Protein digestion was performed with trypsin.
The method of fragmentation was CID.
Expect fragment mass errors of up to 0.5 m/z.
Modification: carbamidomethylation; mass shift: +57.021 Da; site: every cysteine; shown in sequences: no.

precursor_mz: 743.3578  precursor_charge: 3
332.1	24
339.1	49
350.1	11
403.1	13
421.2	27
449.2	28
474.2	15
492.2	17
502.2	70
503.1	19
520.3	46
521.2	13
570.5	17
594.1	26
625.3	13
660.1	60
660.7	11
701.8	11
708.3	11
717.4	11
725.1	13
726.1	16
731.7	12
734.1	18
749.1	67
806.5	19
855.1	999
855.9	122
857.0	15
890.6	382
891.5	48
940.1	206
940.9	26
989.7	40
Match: YSVVAPDPSYPDAQLPESHR
Match confidence: 0.90
Not ruled out: none
Formula: C99H146N26O33 | Error: -1.3 ppm | Explained intensity: 81% | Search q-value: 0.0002 | Measured neutral mass: 2227.052 Da | Stretches of unproven order: Y1-S2, P6-D7, P8-R20
Marked peaks:
332.1 b3-H2O+
421.2 a4+
449.2 b4+
502.2 b5-H2O+
503.1 b5-H2O+ M+1
520.3 b5+
521.2 b5+ M+1
594.1 y16+++
660.1 y18+++
749.1 y13++
855.1 y15++
890.6 y16++
940.1 y17++
989.7 y18++